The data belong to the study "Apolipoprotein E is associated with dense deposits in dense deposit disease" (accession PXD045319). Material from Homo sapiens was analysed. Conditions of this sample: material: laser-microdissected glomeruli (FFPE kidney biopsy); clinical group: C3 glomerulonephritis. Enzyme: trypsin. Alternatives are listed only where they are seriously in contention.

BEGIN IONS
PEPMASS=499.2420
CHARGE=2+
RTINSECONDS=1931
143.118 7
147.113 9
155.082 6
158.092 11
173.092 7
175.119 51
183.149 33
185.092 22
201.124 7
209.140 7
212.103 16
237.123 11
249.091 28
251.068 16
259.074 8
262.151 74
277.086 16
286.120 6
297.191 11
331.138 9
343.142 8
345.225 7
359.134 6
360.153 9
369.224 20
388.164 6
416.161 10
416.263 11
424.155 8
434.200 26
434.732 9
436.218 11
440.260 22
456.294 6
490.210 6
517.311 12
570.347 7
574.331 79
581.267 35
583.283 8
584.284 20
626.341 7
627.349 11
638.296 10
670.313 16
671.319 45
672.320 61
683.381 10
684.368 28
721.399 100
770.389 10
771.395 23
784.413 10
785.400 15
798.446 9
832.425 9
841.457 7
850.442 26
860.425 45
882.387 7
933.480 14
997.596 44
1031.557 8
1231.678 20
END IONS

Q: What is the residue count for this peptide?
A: Number of residues: 9.

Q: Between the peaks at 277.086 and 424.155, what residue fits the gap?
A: The separation is 147.069, consistent with phenylalanine (F) at residue mass 147.068.

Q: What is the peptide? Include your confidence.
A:
* M[+15.9949]EFGTAGLR | firm

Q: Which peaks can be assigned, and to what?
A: y7+ (721.399), y6+ (574.331), y1+ (175.119), a2+ (249.091), y8+ (850.442), b2+ (277.086), y5+ (517.311), y4+ (416.263), y1-NH3+ (158.092), y8-H2O+ (832.425), b3-CH4SO+ (360.153), b3+ (424.155), b2-H2O+ (259.074), y3+ (345.225)
Probably mixed in: GGPISFSSSR, charge 2, m/z 497.75; its peaks: b3+ (212.103), y2+ (262.151), y4+ (436.218), y5+ (583.283), y6+ (670.313)